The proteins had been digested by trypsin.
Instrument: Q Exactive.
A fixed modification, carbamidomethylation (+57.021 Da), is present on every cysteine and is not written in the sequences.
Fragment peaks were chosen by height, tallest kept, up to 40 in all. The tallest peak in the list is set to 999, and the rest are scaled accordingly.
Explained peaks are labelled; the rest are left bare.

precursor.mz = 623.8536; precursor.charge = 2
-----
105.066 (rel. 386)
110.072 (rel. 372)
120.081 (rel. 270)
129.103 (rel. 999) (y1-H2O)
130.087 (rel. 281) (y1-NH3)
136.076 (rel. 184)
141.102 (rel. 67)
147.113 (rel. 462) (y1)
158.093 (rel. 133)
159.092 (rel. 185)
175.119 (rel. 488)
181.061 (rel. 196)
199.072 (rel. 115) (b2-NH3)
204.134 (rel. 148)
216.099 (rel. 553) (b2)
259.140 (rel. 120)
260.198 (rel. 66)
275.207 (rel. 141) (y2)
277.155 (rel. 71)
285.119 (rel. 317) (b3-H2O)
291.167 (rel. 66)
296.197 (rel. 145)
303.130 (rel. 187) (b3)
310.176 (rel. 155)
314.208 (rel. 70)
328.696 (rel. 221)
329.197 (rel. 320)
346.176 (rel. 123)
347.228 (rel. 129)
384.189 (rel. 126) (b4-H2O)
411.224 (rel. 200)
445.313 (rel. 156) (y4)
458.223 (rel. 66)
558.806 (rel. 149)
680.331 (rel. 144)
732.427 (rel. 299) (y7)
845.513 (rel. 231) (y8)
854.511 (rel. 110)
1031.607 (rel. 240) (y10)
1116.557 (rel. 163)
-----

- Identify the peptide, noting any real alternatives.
  SQSVISAEGLKK
Est. probability: 0.99
Not ruled out: none close

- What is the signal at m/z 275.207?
  The signal at m/z 275.207 is annotated y2: the last 2 residues (KK), charge 1+.

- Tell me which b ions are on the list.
  b2 and b3.

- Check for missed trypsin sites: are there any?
  The missed-cleavage count is 1, with no cut after K11.